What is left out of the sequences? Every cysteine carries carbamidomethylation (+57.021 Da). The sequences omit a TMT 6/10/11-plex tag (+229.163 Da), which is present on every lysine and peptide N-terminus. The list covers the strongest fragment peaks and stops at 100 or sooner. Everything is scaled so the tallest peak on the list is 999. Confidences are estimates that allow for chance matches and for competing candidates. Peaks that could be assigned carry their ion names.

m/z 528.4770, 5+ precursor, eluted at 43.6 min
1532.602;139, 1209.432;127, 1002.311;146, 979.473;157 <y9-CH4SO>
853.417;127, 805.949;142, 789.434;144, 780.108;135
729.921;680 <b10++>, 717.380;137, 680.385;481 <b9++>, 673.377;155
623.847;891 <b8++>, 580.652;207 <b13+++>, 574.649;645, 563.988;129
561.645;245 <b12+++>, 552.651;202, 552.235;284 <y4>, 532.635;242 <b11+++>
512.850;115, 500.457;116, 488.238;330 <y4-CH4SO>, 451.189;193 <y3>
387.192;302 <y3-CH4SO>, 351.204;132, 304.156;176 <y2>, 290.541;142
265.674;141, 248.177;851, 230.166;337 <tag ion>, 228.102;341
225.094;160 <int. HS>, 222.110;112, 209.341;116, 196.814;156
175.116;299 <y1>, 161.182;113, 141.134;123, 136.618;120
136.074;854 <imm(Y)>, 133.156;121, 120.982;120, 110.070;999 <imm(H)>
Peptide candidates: {"ISGASEKDIVHSGLAYTM(ox)ER": 0.99}
Molecular formula: C108[13C]8H190N28[15N]2O37S; Share of listed intensity explained: 58%; Cleavages seen: 10 of 19; From protein: Glutamate dehydrogenase 1, mitochondrial (Glud1, P26443); Location: 497-516; Neutral mass: 2637.349 Da; Order taken from the database: I1-D8, L14-Y16

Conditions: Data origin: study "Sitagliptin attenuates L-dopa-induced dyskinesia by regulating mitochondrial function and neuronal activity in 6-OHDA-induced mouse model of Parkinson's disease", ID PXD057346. Species of origin: Mus musculus. Sample conditions: run type: fraction series; material: striatum; mixed conditions: vehicle + L-dopa and sitagliptin + L-dopa; fraction: fraction 07. Protein digestion was performed with trypsin. The spectra come from Orbitrap Exploris 240, and fragmentation was by HCD.